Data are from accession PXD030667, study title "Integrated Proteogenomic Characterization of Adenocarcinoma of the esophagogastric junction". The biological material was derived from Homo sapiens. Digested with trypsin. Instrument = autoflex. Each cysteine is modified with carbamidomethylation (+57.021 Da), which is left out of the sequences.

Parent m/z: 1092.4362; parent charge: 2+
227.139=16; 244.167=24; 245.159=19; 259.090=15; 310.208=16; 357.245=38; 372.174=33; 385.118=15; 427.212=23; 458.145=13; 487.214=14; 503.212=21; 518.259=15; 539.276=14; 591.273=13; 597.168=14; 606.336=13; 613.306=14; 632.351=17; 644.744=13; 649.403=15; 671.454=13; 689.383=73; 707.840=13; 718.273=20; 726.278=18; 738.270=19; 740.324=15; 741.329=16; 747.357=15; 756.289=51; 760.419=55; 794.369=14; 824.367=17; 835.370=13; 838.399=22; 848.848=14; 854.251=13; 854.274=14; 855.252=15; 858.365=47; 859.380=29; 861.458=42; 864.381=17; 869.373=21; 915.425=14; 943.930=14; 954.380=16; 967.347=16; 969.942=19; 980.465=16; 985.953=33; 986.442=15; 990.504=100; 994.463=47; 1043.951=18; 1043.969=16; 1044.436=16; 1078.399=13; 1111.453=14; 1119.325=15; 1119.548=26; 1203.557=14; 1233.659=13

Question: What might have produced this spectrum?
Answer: EELMS(+79.97)S(+79.97)DLEETAGSTSIPK - confident, 99%

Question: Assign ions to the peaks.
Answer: y2-NH3 = 227.139, y2 = 244.167, b2 = 259.090, y3 = 357.245, b3 = 372.174, b4 = 503.212, y6 = 632.351, y7 = 689.383, y8 = 760.419, b7-H3PO4 = 854.274, y9 = 861.458, y17-H2O^2+ = 954.380, b8-H3PO4 = 967.347, y10 = 990.504, y11 = 1119.548

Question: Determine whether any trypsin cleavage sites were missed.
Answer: No missed cleavages.

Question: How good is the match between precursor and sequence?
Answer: Calculation gives m/z 1092.4388, hence an error of -2.4 ppm.